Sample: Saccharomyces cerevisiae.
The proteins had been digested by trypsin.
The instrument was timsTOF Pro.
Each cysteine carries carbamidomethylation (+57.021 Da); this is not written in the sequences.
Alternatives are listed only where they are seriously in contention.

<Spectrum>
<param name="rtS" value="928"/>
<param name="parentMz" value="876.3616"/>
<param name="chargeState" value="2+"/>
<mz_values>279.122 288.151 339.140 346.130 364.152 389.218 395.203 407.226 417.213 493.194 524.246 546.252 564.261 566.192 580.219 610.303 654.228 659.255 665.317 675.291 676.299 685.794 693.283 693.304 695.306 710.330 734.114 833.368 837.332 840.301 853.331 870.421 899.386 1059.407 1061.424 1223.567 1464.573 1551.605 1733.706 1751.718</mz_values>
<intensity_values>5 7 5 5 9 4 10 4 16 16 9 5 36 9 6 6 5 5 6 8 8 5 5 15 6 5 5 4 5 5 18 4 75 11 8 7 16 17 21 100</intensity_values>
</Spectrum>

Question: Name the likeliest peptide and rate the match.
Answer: SLSFEECPDYEGYR (prob. 99%)

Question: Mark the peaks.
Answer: 1751.718 prec | 899.386 y7 | 564.261 b5 | 853.331 b7 | 1551.605 y12 | 1464.573 y11 | 417.213 b4-H2O | 493.194 SFEE internal | 693.304 b6 | 1059.407 y8 | 395.203 y3 | 566.192 FEEC internal | 524.246 y4 | 364.152 SFE internal | 675.291 b6-H2O | 288.151 b3 | 665.317 a6 | 659.255 y10^2+ | 546.252 b5-H2O

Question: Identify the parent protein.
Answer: Casein kinase I homolog 1 (YCK1, P23291), residues 319 to 332.

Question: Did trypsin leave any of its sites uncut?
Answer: No, none.

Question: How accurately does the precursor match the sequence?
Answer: Since the calculated m/z is 876.3645, the error works out to -3.3 ppm.